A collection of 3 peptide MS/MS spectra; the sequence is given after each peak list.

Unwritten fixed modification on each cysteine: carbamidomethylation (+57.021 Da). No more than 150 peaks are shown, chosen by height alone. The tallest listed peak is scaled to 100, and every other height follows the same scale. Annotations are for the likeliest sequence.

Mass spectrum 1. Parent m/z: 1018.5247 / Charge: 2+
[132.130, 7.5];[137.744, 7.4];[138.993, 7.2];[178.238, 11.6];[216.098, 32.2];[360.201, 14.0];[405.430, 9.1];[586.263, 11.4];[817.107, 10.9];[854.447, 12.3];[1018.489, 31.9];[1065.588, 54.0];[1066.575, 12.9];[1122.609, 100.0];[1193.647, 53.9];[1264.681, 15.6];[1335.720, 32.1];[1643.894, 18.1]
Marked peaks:
* 360.20 = y3+ +GQR
* 1065.59 = y10+
* 1122.61 = y11+ +G
* 1193.65 = y12+ +A
* 1264.68 = y13+ +A
* 1335.72 = y14+ +A
* 216.10 = b2+ +TN
Potential peptides: {"TNIPAGM(ox)AAAGPPLGPMLGQR": "90%"}
Chemical formula: C87H146N26O26S2
Cleavages seen: 7 of 20
Neutral mass: 2035.035 Da

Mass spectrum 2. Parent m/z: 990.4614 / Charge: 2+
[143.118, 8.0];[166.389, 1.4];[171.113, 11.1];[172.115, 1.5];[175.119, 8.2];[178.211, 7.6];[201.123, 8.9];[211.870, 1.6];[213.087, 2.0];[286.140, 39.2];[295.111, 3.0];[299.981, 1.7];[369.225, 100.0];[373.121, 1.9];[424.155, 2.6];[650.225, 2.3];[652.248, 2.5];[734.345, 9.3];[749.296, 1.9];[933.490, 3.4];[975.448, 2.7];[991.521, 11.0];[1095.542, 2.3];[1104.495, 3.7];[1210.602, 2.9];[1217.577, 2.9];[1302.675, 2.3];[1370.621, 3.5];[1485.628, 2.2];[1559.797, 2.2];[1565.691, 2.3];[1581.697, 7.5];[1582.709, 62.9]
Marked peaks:
* 175.12 = y1+ +R
* 369.23 = y3+ +PP
* 734.35 = y6+ +SYD
* 1095.54 = y9+ +YVV
* 1581.70 = y13+
* 171.11 = b2+ +GI
* 286.14 = b3+ +D
* 143.12 = a2+
* 213.09 = internal PD
* 373.12 = internal PDC
* 650.23 = internal PDCNY
* 749.30 = internal PDCNYV
* 172.12 = b2+ isotope
Potential peptides: {"GIDIPDCNYVVSYDPPR": "90%"}
Chemical formula: C87H130N22O29S
Cleavages seen: 7 of 16
Neutral mass: 1978.908 Da

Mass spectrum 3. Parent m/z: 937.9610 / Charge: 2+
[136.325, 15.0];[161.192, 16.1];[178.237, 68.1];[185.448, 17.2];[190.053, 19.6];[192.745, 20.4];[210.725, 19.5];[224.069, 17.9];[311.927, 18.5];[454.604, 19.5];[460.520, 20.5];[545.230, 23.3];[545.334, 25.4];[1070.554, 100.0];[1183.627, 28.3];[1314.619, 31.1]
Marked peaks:
* 545.33 = y5+
* 1070.55 = y10+
* 1183.63 = y11+ +L
* 545.23 = b5+
Potential peptides: {"VDNTDFLSFGYAGDLLK": "90%"}
Chemical formula: C86H127N19O28
Cleavages seen: 4 of 16
Neutral mass: 1873.907 Da

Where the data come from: The study covers Spodoptera frugiperda and Trichoplusia ni. Protease: trypsin. Fragment peaks have been charge-reduced to 1+ wherever their charge could be determined.